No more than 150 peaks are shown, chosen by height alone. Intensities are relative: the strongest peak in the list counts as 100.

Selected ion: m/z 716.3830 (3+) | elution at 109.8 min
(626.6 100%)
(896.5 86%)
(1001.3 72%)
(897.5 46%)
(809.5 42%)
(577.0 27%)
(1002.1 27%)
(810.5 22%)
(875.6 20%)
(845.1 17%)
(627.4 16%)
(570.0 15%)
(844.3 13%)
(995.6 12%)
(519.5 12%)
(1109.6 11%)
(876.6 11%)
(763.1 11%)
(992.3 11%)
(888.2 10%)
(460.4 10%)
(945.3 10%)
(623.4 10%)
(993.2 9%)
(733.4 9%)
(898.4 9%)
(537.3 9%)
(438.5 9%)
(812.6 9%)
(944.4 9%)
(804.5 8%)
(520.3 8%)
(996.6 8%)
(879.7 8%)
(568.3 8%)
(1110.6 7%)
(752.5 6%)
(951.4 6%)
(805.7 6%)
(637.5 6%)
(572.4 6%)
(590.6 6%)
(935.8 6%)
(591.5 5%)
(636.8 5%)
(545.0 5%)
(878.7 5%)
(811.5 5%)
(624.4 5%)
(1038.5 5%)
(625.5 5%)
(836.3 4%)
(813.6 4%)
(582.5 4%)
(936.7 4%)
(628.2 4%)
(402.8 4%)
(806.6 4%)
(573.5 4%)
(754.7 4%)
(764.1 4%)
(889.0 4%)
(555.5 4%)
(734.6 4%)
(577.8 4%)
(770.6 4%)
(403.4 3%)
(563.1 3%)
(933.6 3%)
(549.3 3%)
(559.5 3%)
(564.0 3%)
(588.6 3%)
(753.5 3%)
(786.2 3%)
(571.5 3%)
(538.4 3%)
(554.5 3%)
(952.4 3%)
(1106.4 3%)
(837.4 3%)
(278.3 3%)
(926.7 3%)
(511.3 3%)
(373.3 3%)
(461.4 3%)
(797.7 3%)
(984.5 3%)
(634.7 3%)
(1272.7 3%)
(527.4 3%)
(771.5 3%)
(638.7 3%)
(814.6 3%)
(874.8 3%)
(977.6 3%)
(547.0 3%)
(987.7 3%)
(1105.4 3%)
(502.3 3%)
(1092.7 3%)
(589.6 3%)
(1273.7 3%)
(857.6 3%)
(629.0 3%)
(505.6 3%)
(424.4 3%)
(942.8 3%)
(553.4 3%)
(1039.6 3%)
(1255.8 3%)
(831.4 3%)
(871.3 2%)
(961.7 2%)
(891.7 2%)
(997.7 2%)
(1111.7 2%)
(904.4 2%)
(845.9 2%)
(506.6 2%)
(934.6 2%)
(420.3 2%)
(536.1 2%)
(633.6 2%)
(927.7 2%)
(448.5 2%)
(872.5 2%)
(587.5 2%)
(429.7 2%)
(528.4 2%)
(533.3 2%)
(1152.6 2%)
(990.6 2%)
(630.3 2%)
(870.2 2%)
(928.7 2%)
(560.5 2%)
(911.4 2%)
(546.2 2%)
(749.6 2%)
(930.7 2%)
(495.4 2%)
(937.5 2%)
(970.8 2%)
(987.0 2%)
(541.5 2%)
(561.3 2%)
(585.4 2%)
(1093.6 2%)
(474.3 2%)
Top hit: AHTNLPVAAYNVSGEYSLIK, probability 90%
PTMs: none
Elemental formula: C97H151N25O30
Calculated mass: 2146.1059 Da
Error: +9.9 ppm
Share of listed intensity explained: 55%
Cleavages seen: 14 of 19
Protein's organism: Bdellovibrio bacteriovorus
Precursor neutral mass: 2146.127 Da
Order not shown by the fragments: A1-L5, P6-V7
What each peak is:
y3	373.3
y4	460.4
y5	623.4
y6	752.5
y7	809.5
y8	896.5
y9	995.6
y10	1109.6
y11	1272.7
b5	537.3
b7	733.4
b8	804.5
b9	875.6
b9^2+	438.5
b11	1152.6
b11^2+	577.0
b12^2+	626.6
b15^2+	763.1
b16^2+	844.3
b17^2+	888.2
b18^2+	944.4
b19^2+	1001.3
y4 isotope	461.4
b5 isotope	538.4
y5 isotope	624.4
y6 isotope	753.5
y7 isotope	810.5
b9 isotope	876.6
y8 isotope	897.5
y9 isotope	996.6
y10 isotope	1110.6
y11 isotope	1273.7

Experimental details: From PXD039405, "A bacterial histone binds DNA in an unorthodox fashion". Experimental condition: organism: Bdellovibrio bacteriovorus; material: cells; extract: sucrose gradient top fraction (soluble cytosolic proteins); method: LTQ Orbitrap Velos, CID, 120 min stepped gradient. Digestion enzyme: trypsin. Fragmentation | CID. Fragment tolerance: 0.5 m/z.